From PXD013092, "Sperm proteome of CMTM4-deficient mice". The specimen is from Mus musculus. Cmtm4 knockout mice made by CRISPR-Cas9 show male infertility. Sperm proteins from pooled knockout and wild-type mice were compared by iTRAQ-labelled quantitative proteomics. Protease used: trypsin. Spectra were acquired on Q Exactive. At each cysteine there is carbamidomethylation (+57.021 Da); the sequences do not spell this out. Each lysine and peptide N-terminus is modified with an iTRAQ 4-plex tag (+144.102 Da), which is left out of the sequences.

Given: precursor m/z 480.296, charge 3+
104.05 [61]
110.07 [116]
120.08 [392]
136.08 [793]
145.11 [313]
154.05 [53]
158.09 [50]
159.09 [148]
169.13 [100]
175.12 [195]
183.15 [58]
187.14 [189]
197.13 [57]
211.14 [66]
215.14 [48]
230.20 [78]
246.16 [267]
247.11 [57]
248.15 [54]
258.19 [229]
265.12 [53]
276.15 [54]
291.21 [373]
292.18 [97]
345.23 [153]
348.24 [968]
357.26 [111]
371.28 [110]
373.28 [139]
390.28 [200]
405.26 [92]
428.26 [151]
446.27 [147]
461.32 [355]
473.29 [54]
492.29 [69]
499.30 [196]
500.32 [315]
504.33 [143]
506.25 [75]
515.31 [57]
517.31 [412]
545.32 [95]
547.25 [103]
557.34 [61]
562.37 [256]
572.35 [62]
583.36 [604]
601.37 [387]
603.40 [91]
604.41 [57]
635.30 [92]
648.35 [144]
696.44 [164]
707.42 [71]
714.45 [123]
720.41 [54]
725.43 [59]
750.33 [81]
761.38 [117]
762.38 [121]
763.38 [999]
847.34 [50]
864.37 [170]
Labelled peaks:
291.21  y1
348.24  y2
461.32  y3
562.37  y4
725.43  y5
258.19  b1
371.28  b2
500.32  b3
601.37  b4
714.45  b5
707.42  y5-H2O
583.36  b4-H2O
696.44  b5-H2O
230.20  a1
187.14  int(TL-CO)
197.13  int(TL-H2O)
215.14  int(TL)
247.11  int(YT-H2O)
265.12  int(YT)
136.08  imm(Y)
145.11  tag ion
Peptide: ILETLYTLGK
Certainty: very high, 99%
Elemental formula: C62[13C]6H115N13[15N]2O18
Calculated monoisotopic mass: 1437.8687 Da
Matched intensity: 48%
Bonds covered: 9 of 9
From protein: FHF complex subunit HOOK interacting protein 2A (Fhip2a, Q8CDM8)
Protein positions: 87-96
Organism: Mus musculus